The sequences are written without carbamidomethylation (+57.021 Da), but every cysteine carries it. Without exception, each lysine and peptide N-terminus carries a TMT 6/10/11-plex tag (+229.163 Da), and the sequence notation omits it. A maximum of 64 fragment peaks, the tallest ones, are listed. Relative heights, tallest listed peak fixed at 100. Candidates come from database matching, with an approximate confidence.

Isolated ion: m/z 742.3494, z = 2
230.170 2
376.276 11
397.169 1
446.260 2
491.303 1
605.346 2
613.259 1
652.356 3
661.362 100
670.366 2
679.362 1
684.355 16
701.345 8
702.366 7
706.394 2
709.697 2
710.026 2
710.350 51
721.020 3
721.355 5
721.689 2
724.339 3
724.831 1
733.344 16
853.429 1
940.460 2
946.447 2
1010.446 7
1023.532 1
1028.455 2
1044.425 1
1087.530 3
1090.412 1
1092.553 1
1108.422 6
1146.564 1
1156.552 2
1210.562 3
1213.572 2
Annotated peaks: 376.276: y1 +K, 491.303: y2 +D, 605.346: y3 +N, 706.394: y4 +T, 853.429: y5 +M[+15.9949], 940.460: y6 +S, 1087.530: y7 +F, 397.169: b1 +S[+79.9663], 1108.422: b7, 1023.532: y7-CH4SO, 446.260: b2-H3PO4, 613.259: b3-H2O, 1010.446: b7-H3PO4, 1044.425: b7-CH4SO, 1090.412: b7-H2O, 710.350: precursor-CH4SO++, 733.344: precursor-H2O++, 230.170: cleaved tag
ID: S[+79.9663]FSM[+15.9949]TNDK
Certainty: 99%
Modified residues: phosphorylation on S1 and oxidation on M4
Formula: C54[13C]8H101N12[15N]2O23PS
Theoretical neutral mass: 1482.6831 Da
Error: +0.7 ppm
Share of listed intensity explained: 39%
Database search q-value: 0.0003
Protein match: Diacylglycerol kinase (PF3D7_1471400, Q8IKC5)
Protein positions: 81-88
Protein's organism: Plasmodium falciparum
Precursor neutral mass: 1482.684 Da
Order not fixed by the main ion series: none

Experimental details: Source organism: Plasmodium falciparum 3D7. The study examines the role of the calcium-dependent phosphatase PP7 in asexual blood-stage Plasmodium falciparum using a rapamycin-inducible DiCre gene disruption line. Schizonts from vehicle (DMSO) and rapamycin-treated PP7-HA:loxP parasites (five replicates each) were pooled into one TMT10plex set for phosphoproteomics, so each run mixes both conditions. Recorded for this sample: strain: 3D7 DiCre PP7-HA:loxP; material: schizonts (saponin-lysed parasite pellet); medium: RPMI 1640 with Albumax II in human erythrocytes; extract: SMOAC phosphopeptide enrichment, basic reversed-phase fractionation; tmt channels: vehicle (DMSO) vs rapamycin-induced PP7 disruption, 5 each; fraction: fraction 4. Proteolysis was carried out with trypsin. Fragmentation by CID; spectra measured on Orbitrap Eclipse.